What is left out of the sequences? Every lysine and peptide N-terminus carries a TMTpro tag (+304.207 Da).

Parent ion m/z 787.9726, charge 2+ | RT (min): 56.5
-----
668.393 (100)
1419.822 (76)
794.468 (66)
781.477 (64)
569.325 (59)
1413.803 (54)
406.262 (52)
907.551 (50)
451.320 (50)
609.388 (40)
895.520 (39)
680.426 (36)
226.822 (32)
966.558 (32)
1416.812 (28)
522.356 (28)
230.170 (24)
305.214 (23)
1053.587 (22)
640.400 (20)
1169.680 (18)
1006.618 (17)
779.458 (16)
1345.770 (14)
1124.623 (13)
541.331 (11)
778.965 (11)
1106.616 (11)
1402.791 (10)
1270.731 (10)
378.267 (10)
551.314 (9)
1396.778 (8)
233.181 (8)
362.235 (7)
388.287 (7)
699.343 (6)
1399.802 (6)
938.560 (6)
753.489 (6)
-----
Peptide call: TYVINASAK - 99%
Modifications: only the fixed ones; Chemical formula: C59[13C]14H121N13[15N]4O20; Calculated monoisotopic mass: 1573.9325 Da; Bonds covered: 8 of 8; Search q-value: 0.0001; Source protein: Uncharacterized protein (Bd0868, Q6MPI5); Protein's organism: Bdellovibrio bacteriovorus
Interpreted peaks: 305.214 = cleaved tag | 378.267 = a1 | 406.262 = b1 | 451.320 = y1 | 522.356 = y2 | 541.331 = a2 | 551.314 = b2-H2O | 569.325 = b2 | 609.388 = y3 | 640.400 = a3 | 668.393 = b3 | 680.426 = y4 | 778.965 = parent-H2O++ | 779.458 = parent-NH3++ | 781.477 = b4 | 794.468 = y5 | 895.520 = b5 | 907.551 = y6 | 938.560 = a6 | 966.558 = b6 | 1006.618 = y7 | 1053.587 = b7 | 1106.616 = b8-H2O | 1124.623 = b8 | 1169.680 = y8

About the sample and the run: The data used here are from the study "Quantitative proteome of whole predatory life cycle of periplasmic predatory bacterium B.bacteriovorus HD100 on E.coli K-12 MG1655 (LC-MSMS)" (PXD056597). Species: Bdellovibrio bacteriovorus HD100. Protein cleavage by trypsin. Run on Orbitrap Fusion Lumos.